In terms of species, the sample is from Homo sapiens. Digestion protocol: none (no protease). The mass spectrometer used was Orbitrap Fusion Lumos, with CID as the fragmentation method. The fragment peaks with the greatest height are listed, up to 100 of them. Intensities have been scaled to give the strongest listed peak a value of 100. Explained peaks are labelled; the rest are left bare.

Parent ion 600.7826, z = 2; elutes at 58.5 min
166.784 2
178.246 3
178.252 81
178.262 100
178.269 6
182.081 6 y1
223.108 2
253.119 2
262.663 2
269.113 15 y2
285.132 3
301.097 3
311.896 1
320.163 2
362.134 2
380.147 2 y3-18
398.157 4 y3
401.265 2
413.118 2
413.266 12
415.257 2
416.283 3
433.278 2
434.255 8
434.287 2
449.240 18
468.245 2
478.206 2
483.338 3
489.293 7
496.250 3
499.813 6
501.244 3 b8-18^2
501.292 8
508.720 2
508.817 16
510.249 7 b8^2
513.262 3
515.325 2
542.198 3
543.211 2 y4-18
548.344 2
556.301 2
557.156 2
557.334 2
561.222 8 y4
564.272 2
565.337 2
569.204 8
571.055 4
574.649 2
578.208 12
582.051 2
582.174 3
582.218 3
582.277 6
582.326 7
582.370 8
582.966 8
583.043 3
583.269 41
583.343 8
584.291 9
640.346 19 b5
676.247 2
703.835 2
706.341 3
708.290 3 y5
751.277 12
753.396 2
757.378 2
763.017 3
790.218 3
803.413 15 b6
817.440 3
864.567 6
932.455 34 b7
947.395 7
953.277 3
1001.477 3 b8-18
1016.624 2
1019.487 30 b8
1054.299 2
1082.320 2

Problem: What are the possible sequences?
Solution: LEHLFYESY [near certain, 99%]